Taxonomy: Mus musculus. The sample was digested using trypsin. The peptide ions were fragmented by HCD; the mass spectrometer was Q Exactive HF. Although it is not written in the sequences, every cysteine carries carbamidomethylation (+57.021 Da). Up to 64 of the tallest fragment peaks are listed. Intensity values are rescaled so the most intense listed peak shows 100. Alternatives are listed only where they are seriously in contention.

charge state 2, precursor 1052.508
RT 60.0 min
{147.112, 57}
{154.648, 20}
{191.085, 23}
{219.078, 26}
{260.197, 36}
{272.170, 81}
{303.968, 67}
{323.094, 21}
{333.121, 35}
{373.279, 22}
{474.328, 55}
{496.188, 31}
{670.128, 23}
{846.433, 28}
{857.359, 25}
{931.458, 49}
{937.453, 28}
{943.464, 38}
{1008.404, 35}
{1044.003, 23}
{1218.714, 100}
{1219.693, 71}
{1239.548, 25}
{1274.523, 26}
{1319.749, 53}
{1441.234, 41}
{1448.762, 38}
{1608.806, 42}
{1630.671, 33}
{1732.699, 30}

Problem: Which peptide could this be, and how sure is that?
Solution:
#1 SMNYCETPKYQLDTLLK | 0.99

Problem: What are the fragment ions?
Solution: y1 (147.112), a2 (191.085), b2 (219.078), y2 (260.197), b3 (333.121), y3 (373.279), y4 (474.328), b4 (496.188), b14-H2O^2 (857.359), y15^2 (943.464), parent-NH3^2 (1044.003), y10 (1218.714), b10 (1274.523), y11 (1319.749), y13 (1608.806), b13 (1630.671)